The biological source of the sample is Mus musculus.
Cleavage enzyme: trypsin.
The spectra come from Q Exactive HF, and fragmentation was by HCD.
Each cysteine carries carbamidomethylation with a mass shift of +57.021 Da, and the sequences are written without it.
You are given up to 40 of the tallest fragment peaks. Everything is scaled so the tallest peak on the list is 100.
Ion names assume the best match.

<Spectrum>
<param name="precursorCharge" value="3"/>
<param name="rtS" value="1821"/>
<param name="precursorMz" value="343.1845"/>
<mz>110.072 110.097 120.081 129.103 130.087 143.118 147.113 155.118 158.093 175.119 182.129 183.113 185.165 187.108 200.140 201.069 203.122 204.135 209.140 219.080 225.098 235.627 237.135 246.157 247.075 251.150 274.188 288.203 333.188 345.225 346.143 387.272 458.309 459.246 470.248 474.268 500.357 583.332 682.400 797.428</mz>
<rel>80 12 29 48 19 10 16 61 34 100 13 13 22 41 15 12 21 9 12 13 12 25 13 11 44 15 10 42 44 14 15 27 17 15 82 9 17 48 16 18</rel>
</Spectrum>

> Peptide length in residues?
9 residues long.

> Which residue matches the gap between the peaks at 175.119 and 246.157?
The spacing of 71.038 matches alanine (A), whose residue mass is 71.037.

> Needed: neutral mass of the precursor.
Computed: 1026.532 Da. Method: (m/z − 1.00728) × 3.

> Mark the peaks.
y1 = 175.119, y2 = 246.157, y3 = 333.188, y4 = 470.248, y4^2+ = 235.627, y5 = 583.332, y6 = 682.400, y7 = 797.428, b3 = 346.143, y1-17 = 158.093, a2 = 203.122, int. MD-28 = 219.080, int. HS = 225.098, int. MD = 247.075, int. IH = 251.150, imm H = 110.072

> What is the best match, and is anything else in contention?
VMDVIHSAR
P(correct): 0.99
Competing matches: n/a

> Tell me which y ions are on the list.
y1, y2, y3, y4, y5, y6 and y7.

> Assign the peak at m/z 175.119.
m/z 175.119 is identified as y1, representing the last residue (R), charge 1+.

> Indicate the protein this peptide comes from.
CDP-diacylglycerol--glycerol-3-phosphate 3-phosphatidyltransferase, mitochondrial (Pgs1, Q8BHF7), residues 304 to 312.

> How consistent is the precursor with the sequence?
Computed m/z 343.1833, giving +3.5 ppm error.